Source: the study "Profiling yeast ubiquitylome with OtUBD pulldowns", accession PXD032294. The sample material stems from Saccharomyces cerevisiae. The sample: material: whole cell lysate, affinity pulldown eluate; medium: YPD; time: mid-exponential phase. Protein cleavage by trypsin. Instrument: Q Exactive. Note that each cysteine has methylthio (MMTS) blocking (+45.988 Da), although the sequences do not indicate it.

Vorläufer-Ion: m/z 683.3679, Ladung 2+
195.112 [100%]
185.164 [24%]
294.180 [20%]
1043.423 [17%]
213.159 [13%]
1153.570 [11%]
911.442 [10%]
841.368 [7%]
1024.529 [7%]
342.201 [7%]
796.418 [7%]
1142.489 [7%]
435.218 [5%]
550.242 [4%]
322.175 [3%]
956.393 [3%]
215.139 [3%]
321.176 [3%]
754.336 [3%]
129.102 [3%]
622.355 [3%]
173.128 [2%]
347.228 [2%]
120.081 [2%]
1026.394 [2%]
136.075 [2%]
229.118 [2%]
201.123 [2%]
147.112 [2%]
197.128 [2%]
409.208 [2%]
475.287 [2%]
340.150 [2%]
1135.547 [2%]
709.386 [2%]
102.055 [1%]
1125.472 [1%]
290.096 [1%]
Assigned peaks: 147.112 y1, 347.228 y3, 475.287 y4, 622.355 y5, 709.386 y6, 796.418 y7, 911.442 y8, 1024.529 y9, 1153.570 y10, 213.159 b2, 342.201 b3, 129.102 y1-18, 185.164 a2, 290.096 internal DSS, 102.055 immonium E, 120.081 immonium F
Call: LVEIDSSFQSLK (confident, 99%)
Modifications: none; Molecular formula: C61H100N14O21; Precursor mass error: +1.8 ppm; Share of listed intensity explained: 33%; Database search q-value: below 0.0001; Organism: Saccharomyces cerevisiae; Order not fixed by the main ion series: L1-V2, S10-L11